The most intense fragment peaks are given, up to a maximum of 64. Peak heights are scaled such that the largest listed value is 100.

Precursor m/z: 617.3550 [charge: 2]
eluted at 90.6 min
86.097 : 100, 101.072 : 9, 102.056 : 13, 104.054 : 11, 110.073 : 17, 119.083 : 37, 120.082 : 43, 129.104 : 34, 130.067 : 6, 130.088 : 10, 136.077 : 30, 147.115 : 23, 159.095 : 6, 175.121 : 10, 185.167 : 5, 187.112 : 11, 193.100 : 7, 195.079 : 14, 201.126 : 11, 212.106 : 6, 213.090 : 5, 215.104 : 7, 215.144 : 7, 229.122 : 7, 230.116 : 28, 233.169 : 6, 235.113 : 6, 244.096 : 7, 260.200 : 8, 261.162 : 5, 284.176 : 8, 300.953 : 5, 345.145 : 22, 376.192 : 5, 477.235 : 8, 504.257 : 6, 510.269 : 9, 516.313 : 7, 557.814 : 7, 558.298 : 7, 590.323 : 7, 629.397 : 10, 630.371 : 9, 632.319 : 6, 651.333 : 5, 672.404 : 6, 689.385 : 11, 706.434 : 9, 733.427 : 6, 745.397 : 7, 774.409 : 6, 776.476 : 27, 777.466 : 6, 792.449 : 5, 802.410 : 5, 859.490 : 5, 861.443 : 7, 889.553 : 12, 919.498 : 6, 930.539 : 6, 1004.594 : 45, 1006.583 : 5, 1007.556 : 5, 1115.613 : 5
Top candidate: TQDIFQQLLK
Assignment confidence: 0.99
Mods: none
Elemental formula: C56H92N14O17
Bond coverage: 6 of 9
Order not fixed by the main ion series: T1-Q2, Q6-L8
Explained peaks: immonium L/I = 86.10, immonium Q = 101.07, immonium F = 120.08, y1-H2O = 129.10, y1-NH3 = 130.09, y1 = 147.12, internal DI-CO = 201.13, b2-H2O = 212.11, b2-NH3 = 213.09, internal DI = 229.12, b2 = 230.12, internal IF-CO = 233.17, internal QD = 244.10, y2 = 260.20, internal IF = 261.16, b3 = 345.15, internal DIF = 376.19, y5 = 629.40, y6 = 776.48, y7 = 889.55, y8 = 1004.59, y9-NH3 = 1115.61

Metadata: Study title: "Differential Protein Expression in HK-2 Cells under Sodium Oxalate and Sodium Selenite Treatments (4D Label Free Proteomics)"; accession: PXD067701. Sample source (organism): Homo sapiens. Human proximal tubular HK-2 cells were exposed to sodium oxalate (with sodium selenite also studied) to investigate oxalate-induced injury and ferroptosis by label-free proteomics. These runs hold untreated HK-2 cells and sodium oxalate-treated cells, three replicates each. Recorded for this sample: strain: HK-2; material: cells. Proteins were proteolysed with trypsin. These are HCD spectra acquired on Q Exactive.